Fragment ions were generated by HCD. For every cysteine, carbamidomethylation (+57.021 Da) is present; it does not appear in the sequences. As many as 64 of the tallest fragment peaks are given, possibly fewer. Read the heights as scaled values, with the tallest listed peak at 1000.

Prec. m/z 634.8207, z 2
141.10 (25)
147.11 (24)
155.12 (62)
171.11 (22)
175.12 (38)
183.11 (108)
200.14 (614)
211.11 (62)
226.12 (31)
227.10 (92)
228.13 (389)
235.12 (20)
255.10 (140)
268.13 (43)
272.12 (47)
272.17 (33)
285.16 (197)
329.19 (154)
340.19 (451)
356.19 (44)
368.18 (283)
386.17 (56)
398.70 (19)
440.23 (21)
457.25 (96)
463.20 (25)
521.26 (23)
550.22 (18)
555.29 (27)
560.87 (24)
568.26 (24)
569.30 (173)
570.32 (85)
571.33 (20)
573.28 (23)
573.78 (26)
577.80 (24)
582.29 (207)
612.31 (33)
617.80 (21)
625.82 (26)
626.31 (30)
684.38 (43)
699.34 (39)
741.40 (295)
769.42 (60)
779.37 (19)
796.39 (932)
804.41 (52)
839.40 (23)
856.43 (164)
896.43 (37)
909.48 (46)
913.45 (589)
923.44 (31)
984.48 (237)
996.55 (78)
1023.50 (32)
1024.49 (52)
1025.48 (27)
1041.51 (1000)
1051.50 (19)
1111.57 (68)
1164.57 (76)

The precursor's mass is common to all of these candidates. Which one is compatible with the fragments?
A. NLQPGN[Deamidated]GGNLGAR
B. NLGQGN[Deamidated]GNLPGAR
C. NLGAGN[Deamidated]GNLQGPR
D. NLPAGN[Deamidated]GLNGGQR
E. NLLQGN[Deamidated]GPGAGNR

Candidate C: NLGAGN[Deamidated]GNLQGPR.

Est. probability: 0.99
Fragment assignments: int. LG 171.11, y1 175.12, a2 200.14, b2-NH3 211.11, b2 228.13, b3-NH3 268.13, y2 272.17, b3 285.16, y3 329.19, b4 356.19, y4-NH3 440.23, y4 457.25, y11++ 521.26, y12++ 577.80, precursor-H2O++ 625.82, precursor-NH3++ 626.31, y6 684.38, y7 741.40, y8-NH3 839.40, y8 856.43, y9-NH3 896.43, y9 913.45, y10 984.48, y11 1041.51